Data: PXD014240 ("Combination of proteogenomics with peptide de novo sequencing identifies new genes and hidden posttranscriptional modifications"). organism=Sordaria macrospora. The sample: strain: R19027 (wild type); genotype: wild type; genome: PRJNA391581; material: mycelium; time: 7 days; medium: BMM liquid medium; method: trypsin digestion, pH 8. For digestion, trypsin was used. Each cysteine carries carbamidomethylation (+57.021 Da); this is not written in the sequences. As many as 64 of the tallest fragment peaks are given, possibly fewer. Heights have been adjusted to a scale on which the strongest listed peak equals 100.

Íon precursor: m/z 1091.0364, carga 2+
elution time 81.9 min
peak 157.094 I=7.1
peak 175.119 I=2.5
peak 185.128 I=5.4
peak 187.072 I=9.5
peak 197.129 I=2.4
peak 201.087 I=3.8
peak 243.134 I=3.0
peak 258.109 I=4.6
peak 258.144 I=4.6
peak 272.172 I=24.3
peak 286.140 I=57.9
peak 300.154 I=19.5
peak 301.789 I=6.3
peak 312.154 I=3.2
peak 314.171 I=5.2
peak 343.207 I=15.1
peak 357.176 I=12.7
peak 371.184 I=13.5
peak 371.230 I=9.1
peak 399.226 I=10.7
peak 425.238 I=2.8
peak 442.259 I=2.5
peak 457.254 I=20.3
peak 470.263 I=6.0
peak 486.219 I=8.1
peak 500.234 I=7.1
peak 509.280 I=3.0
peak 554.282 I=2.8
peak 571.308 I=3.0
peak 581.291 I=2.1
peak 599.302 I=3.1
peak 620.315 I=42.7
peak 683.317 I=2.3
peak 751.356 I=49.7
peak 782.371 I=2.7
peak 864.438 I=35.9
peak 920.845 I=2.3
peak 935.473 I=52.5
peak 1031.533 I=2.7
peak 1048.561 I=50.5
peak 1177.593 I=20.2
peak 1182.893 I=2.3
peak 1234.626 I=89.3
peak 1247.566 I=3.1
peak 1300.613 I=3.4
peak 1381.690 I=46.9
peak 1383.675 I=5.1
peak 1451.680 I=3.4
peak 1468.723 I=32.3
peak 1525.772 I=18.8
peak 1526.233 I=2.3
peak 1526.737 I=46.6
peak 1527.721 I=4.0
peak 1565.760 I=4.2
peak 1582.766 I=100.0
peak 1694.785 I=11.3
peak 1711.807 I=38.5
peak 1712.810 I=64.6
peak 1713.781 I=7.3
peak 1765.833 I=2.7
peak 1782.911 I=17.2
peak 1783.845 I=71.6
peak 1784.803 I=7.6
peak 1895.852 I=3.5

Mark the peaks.
175.119 -> y1+, 185.128 -> internal IA, 187.072 -> internal GE, 201.087 -> internal AE, 243.134 -> internal EI, 258.109 -> internal AEG, 258.144 -> a3+, 272.172 -> y2+, 286.140 -> b3+, 300.154 -> internal GEI, 314.171 -> internal EIA, 343.207 -> y3+, 371.230 -> a4+, 399.226 -> b4+, 457.254 -> y4+, 470.263 -> b5+, 571.308 -> a6+, 581.291 -> b6-H2O+, 599.302 -> b6+, 620.315 -> y5+, 751.356 -> y6+, 782.371 -> b9-H2O+, 864.438 -> y7+, 935.473 -> y8+, 1031.533 -> y9-NH3+, 1048.561 -> y9+, 1177.593 -> y10+, 1234.626 -> y11+, 1381.690 -> y12+, 1468.723 -> y13+, 1582.766 -> y15+, 1694.785 -> y16-NH3+, 1711.807 -> y16+, 1712.810 -> y16+ isotope, 1765.833 -> y17-NH3+

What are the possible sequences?
VGEIAEGGSFGELALMYNAPR
P(correct): 0.99

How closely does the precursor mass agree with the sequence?
+0.5 ppm, based on a calculated m/z of 1091.0359.

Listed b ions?
b3, b4, b5 and b6.

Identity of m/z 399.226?
What appears at m/z 399.226 is b4+, namely the first 4 residues (VGEI), charge 1+.